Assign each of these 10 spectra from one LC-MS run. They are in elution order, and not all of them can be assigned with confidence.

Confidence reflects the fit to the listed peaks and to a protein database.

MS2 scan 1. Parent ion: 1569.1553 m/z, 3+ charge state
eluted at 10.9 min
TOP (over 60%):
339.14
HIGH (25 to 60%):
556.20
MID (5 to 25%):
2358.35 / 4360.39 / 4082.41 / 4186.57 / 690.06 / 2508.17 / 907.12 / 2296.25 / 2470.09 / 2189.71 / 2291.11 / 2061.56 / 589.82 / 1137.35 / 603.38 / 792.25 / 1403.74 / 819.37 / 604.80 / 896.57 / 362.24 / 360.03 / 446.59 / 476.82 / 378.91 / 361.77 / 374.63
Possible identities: none found
Observed mass: 4704.444 Da

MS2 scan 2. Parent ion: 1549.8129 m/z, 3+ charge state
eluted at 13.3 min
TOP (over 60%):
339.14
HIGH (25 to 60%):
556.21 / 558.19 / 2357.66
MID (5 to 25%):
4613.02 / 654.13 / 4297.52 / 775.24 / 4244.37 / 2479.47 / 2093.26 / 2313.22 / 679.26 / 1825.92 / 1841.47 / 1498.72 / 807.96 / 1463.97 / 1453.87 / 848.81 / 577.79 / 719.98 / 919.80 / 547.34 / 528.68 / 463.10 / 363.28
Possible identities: no peptide assigned
Observed mass: 4646.417 Da

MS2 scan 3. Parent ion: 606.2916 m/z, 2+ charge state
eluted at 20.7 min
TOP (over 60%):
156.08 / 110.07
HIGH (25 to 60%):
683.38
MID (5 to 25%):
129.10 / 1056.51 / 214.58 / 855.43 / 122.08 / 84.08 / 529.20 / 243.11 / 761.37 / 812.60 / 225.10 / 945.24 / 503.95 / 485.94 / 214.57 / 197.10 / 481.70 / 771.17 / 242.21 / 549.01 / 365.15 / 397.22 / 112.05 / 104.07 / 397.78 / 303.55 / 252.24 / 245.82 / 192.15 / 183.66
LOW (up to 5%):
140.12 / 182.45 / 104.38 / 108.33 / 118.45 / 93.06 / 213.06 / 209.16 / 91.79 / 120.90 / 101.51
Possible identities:
#1 LARQVDGDNSH (0.90)
Mass error: -0.3 ppm
Backbone bonds with an ion: 4 of 10
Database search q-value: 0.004
Observed mass: 1210.569 Da
Order not shown by the fragments: L1-D6, G7-D8
Annotation:
y(1)+ 156.08
y(2)+ 243.11
y(5)+ 529.20
b(6)+ 683.38
b(8)+ 855.43
b(10)+ 1056.51
y(2)-H2O+ 225.10
imm. H 110.07

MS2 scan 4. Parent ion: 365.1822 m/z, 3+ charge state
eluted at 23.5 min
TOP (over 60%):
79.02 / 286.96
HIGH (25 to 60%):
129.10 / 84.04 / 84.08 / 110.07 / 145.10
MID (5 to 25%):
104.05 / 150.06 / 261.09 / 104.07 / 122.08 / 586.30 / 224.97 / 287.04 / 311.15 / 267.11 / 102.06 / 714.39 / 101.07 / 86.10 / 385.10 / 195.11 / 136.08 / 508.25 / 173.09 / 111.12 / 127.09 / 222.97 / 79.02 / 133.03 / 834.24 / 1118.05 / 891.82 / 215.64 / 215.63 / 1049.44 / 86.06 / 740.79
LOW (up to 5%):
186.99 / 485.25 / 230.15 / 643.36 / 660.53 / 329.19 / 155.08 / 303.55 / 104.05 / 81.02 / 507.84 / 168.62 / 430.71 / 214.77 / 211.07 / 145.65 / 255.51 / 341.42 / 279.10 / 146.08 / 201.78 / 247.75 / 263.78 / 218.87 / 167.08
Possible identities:
#1 TARQETKEM (0.95)
Mass error: +1.3 ppm
Backbone bonds with an ion: 5 of 8
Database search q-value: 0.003
Observed mass: 1092.525 Da
Order not shown by the fragments: T1-A2, Q4-E5, T6-K7
Annotation:
y(1)+ 150.06
y(2)+ 279.10
y(4)+ 508.25
b(2)+ 173.09
b(3)+ 329.19
b(5)+ 586.30
y(2)-H2O+ 261.09
b(2)-H2O+ 155.08
a(2)+ 145.10
imm. E-H2O 84.04
imm. K-NH3 84.08
imm. Q 101.07
imm. E 102.06
imm. M 104.05

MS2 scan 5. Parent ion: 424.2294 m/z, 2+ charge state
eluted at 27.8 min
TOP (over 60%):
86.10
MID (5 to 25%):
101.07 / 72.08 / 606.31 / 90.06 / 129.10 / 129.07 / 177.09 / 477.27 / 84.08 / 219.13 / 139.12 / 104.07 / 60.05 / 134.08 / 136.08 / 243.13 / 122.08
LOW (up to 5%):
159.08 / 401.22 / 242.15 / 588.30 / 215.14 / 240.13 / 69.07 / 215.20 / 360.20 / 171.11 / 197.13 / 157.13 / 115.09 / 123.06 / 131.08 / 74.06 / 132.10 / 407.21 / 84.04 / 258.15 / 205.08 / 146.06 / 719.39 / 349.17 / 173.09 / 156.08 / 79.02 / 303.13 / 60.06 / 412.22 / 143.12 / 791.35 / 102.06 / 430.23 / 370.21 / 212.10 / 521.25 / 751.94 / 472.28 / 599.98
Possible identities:
#1 GAIEKTASA (0.95)
Mass error: -0.5 ppm
Backbone bonds with an ion: 6 of 8
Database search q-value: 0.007
Observed mass: 846.444 Da
Order not shown by the fragments: G1-A2, T6-A7
Annotation:
y(1)+ 90.06
y(2)+ 177.09
y(4)+ 349.17
y(5)+ 477.27
y(6)+ 606.31
y(7)+ 719.39
y(7)++ 360.20
b(2)+ 129.07
b(3)+ 242.15
y(2)-H2O+ 159.08
y(6)-H2O+ 588.30
a(2)+ 101.07
int. TA 173.09
int. IE-CO 215.14
int. EK-H2O 240.13
int. IE 243.13
int. EK 258.15
int. EKTA 430.23
int. IEKT 472.28
imm. S 60.05
imm. T 74.06
imm. E-H2O 84.04
imm. K-NH3 84.08
imm. L/I 86.10
imm. E 102.06

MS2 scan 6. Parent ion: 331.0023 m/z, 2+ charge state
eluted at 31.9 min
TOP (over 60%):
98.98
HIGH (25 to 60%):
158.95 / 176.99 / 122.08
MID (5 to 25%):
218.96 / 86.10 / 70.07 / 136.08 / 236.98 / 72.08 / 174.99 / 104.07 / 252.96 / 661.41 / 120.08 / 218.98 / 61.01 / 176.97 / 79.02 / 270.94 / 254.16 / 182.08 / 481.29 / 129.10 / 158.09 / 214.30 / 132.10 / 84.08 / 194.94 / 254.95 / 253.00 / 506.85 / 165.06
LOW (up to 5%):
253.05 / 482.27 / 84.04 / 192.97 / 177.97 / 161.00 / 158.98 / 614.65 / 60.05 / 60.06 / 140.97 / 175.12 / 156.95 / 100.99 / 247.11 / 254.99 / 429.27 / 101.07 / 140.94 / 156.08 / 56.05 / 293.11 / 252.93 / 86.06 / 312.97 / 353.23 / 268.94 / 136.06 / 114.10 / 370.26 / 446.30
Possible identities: no reliable match
Observed mass: 659.990 Da

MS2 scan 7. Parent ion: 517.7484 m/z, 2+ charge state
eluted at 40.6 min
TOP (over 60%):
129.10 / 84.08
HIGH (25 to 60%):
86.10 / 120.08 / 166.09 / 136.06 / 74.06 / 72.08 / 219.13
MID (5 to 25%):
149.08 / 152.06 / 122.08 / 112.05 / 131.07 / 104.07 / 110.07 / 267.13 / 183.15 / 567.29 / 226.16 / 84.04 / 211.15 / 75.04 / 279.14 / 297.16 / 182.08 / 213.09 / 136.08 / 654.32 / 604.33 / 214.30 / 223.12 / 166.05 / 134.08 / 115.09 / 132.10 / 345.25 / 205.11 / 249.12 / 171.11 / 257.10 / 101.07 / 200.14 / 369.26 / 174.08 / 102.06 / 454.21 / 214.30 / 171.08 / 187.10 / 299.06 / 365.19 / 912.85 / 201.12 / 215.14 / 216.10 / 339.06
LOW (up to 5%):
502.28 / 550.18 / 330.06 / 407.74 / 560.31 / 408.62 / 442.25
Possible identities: no peptide assigned
Observed mass: 1033.482 Da

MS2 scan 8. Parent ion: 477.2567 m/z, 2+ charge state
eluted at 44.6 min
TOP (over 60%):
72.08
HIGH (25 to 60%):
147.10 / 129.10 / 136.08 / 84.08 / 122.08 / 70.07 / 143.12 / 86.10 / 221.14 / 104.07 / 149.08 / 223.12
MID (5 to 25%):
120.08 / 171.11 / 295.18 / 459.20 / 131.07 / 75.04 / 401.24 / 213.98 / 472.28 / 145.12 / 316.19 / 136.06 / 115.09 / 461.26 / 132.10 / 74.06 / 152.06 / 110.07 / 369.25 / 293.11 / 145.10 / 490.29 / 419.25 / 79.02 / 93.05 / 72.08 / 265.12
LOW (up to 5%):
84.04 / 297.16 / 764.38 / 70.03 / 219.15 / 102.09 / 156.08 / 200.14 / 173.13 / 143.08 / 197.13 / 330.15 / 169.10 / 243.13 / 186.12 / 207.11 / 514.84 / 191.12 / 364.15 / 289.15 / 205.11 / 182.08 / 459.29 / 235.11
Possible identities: no confident match
Observed mass: 952.499 Da

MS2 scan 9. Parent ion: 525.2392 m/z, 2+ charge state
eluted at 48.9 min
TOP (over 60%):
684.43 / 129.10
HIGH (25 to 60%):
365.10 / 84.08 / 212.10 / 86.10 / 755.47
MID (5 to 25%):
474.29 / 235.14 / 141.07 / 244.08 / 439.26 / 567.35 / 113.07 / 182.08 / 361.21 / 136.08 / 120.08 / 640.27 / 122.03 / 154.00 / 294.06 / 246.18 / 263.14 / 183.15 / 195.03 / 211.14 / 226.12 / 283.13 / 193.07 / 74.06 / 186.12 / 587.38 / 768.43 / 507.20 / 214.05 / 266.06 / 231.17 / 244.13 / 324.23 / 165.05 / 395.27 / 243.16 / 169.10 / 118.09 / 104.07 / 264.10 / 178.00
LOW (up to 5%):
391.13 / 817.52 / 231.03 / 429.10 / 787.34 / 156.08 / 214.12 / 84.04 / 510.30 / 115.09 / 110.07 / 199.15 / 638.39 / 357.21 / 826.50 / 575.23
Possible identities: not identified
Observed mass: 1048.464 Da

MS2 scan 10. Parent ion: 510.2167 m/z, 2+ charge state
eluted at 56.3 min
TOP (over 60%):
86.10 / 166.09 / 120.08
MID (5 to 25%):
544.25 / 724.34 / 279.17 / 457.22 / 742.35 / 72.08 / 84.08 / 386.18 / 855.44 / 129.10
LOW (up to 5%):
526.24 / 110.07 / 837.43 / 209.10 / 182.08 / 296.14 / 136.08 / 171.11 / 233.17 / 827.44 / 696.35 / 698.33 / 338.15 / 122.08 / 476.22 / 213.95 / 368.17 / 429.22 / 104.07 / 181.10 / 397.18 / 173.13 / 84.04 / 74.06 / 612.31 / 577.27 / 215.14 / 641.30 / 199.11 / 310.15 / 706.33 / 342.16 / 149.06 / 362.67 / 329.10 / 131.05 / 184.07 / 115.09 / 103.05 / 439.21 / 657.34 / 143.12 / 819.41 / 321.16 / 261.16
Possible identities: not identified
Observed mass: 1018.419 Da

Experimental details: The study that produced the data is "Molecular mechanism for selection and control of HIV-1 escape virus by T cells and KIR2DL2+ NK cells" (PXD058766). Species listed for the study: Homo sapiens and Human immunodeficiency virus 1. Conditions of this sample: strain: CD4.221-C*12:02; material: B lymphoblastoid cells; treatment: HIV-1 NL4-3 PolV472A infection; genotype: virus Pol V472A mutant; time: 3 days post infection; extract: HLA class I peptides (W6/32 immunoprecipitation); fraction: odd fraction pool. Keep in mind that nobody digested this sample with a protease before measuring it. MS used: Q Exactive HF.